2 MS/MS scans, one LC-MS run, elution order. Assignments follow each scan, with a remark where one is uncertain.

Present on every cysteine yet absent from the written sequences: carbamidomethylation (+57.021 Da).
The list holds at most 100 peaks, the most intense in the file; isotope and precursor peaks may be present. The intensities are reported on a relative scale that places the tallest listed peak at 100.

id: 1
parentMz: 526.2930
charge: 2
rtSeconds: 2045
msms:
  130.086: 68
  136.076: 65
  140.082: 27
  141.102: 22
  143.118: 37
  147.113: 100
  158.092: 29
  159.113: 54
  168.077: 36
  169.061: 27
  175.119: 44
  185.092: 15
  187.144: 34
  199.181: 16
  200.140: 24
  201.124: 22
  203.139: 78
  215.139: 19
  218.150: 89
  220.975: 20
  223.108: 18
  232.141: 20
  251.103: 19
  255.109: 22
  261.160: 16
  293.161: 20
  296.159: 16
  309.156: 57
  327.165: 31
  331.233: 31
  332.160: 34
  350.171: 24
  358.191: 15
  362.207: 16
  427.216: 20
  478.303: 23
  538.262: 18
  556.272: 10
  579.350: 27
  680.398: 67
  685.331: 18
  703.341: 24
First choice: QGSVTTFLAK (confident)
Modifications: none
Precursor mass error: +0.5 ppm
Bonds covered: 6 of 9
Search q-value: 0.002
Protein's organism: Equus caballus
Assignments:
130.09 → y1-NH3
147.11 → y1
158.09 → a2
168.08 → b2-H2O
169.06 → b2-NH3
200.14 → y2-H2O
201.12 → y2-NH3
218.15 → y2
255.11 → b3-H2O
261.16 → int FL
331.23 → y3
332.16 → int TTF-H2O
350.17 → int TTF
362.21 → int TFL
478.30 → y4
556.27 → b6-H2O
579.35 → y5
680.40 → y6
703.34 → b7-H2O

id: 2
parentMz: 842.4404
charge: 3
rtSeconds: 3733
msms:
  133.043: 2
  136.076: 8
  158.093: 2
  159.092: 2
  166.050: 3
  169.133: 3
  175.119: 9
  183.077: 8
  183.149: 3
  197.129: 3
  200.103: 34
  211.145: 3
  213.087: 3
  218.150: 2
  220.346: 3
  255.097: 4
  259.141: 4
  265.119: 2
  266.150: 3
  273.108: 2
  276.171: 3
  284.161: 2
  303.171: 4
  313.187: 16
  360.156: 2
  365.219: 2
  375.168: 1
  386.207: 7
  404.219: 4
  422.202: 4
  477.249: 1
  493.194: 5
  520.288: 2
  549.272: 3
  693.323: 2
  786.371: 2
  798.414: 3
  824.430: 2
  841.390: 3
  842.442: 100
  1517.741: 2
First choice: not identified

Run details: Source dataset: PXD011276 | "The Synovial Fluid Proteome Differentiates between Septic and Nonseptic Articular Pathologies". Organism(s): Equus caballus. Conditions of this sample: material: synovial fluid; health: osteochondrosis; extract: ProteoMiner low-abundance protein enrichment, on-bead tryptic digest. The digesting enzyme was trypsin. What were the spectra measured on? Q Exactive.